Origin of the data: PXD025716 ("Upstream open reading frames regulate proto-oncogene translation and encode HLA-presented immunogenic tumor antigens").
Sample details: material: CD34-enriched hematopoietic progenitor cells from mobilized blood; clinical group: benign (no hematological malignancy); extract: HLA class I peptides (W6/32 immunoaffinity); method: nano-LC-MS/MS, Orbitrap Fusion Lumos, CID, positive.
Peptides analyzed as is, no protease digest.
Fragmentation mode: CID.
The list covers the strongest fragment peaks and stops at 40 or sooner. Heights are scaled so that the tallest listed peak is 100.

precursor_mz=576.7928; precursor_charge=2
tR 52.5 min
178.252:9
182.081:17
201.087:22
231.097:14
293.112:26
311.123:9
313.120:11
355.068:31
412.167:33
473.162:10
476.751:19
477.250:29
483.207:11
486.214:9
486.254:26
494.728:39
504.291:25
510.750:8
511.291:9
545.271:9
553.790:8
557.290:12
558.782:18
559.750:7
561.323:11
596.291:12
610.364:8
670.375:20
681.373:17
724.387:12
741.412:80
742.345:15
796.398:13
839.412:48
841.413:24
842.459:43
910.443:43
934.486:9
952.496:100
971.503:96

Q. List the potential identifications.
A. AEIDKLATEY, 99%

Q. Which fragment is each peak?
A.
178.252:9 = n/a
182.081:17 = y1
201.087:22 = b2
231.097:14 = internal TE
293.112:26 = y2-H2O
311.123:9 = y2
313.120:11 = n/a
355.068:31 = n/a
412.167:33 = y3
473.162:10 = n/a
476.751:19 = y8^2+
477.250:29 = b9-H2O^2+
483.207:11 = y4
486.214:9 = n/a
486.254:26 = b9^2+
494.728:39 = n/a
504.291:25 = n/a
510.750:8 = n/a
511.291:9 = n/a
545.271:9 = n/a
553.790:8 = n/a
557.290:12 = b5
558.782:18 = n/a
559.750:7 = n/a
561.323:11 = n/a
596.291:12 = y5
610.364:8 = n/a
670.375:20 = b6
681.373:17 = n/a
724.387:12 = y6
741.412:80 = b7
742.345:15 = n/a
796.398:13 = n/a
839.412:48 = y7
841.413:24 = n/a
842.459:43 = b8
910.443:43 = n/a
934.486:9 = y8-H2O
952.496:100 = y8
971.503:96 = b9
Likely interfering peptide: NENDIRVM(+15.99)F [z=2] - 313.120: y2; 473.162: b4; 681.373: y5; 742.345: b6; 796.398: y6; 841.413: b7; 910.443: y7